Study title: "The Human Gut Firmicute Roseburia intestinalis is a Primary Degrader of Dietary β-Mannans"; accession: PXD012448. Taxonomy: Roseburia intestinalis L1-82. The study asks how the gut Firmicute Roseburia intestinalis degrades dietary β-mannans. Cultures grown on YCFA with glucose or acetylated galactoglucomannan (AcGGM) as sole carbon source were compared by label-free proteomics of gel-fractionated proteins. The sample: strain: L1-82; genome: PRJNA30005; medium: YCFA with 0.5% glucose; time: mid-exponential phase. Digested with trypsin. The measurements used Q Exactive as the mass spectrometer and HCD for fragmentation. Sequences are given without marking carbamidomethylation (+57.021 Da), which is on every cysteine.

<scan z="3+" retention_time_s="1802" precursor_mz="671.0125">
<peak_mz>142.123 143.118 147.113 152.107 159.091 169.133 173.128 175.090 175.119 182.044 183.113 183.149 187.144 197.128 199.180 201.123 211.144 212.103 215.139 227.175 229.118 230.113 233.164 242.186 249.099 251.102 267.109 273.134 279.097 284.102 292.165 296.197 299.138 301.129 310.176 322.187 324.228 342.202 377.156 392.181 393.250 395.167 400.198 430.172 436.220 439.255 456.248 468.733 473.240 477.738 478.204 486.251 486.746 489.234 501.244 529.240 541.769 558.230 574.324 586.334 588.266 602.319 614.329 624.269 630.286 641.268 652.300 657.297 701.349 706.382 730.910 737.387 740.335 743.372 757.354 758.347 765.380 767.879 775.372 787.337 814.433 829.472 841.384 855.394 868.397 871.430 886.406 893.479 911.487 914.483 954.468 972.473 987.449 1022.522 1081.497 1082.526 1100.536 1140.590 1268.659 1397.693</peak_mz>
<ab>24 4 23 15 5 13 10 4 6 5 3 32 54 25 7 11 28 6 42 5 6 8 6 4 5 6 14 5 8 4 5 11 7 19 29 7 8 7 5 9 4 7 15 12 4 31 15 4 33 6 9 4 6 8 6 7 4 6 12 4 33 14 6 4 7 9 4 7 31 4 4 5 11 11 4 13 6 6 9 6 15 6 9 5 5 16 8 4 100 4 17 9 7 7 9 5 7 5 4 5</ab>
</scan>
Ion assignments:
147.113,y1
310.176,y2
473.240,y3
588.266,y4
701.349,y5
814.433,y6
911.487,y7
456.248,y7++
1140.590,y9
1268.659,y10
1397.693,y11
767.879,y12++
215.139,b2
614.329,b5
743.372,b6
871.430,b7
436.220,b7++
972.473,b8
486.746,b8++
1100.536,b9
292.165,y2-H2O
893.479,y7-H2O
1022.522,y8-NH3
197.128,b2-H2O
296.197,b3-H2O
954.468,b8-H2O
477.738,b8-H2O++
1082.526,b9-H2O
541.769,b9-H2O++
187.144,a2
586.334,a5
173.128,internal TV-CO
183.113,internal TV-H2O
183.149,internal PL-CO
199.180,internal LI-CO
201.123,internal TV
211.144,internal PL
212.103,internal QT-H2O
227.175,internal LI
229.118,internal ID
230.113,internal QT
249.099,internal HE-H2O
251.102,internal DY-CO
267.109,internal HE
273.134,internal YH-CO
279.097,internal DY
301.129,internal YH
324.228,internal PLI
342.202,internal LID
377.156,internal HEQ-H2O
392.181,internal IDY
395.167,internal HEQ
400.198,internal VYH
430.172,internal YHE
439.255,internal PLID
501.244,internal TVYH
529.240,internal VYHE
558.230,internal YHEQ
602.319,internal PLIDY
765.380,internal PLIDYY
What it could be:
#1 LTVYHEQTQPLIDYYK: 0.99
Formula: C94H139N21O28 | Monoisotopic mass: 2010.0098 Da | Precursor error: +2.9 ppm | Bonds covered: 13 of 15 | Protein match: Adenylate kinase (adk, C7GCY3) | Location: 172-187 | Protein's organism: Roseburia intestinalis | Observed mass: 2010.016 Da | Residues whose order the peaks leave open: L1-T2, V3-Y4